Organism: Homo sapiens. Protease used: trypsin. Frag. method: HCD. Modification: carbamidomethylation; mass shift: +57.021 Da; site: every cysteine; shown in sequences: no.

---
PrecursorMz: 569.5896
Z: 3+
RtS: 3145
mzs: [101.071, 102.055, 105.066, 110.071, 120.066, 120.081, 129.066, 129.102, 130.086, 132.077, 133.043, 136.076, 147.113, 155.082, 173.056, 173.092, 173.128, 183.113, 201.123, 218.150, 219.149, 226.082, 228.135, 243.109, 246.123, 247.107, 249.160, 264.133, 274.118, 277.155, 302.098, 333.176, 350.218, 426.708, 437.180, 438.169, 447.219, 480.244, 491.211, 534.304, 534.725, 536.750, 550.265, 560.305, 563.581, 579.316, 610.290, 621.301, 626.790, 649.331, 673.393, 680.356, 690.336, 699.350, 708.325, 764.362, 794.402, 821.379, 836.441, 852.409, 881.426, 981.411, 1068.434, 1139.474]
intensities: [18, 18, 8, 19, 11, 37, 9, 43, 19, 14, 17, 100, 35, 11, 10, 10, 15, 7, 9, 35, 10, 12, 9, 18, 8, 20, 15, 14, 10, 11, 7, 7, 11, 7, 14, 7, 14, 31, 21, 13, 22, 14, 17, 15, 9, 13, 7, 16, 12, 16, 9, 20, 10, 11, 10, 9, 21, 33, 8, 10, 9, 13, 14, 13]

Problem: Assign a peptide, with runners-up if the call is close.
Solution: QYYLASCGDDCKVK, probability 99%

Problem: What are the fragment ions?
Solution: a1 101.071, y1-H2O 129.102, y1-NH3 130.086, Imm-C(cam) 133.043, Imm-Y 136.076, y1 147.113, internal-GD 173.056, internal-YL-CO 249.160, a2 264.133, b2-H2O 274.118, internal-YL 277.155, b3-H2O 437.180, b3-NH3 438.169, y8^2+ 491.211, y4 534.304, y9^2+ 534.725, b4-H2O 550.265, prec-H2O^3+ 563.581, b5-H2O 621.301, y11^2+ 626.790, y5 649.331, y12^2+ 708.325, y6 764.362, y7 821.379, y8 981.411, y9 1068.434, y10 1139.474

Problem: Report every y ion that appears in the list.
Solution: y1, y4, y5, y6, y7, y8, y9, y10, y11 and y12.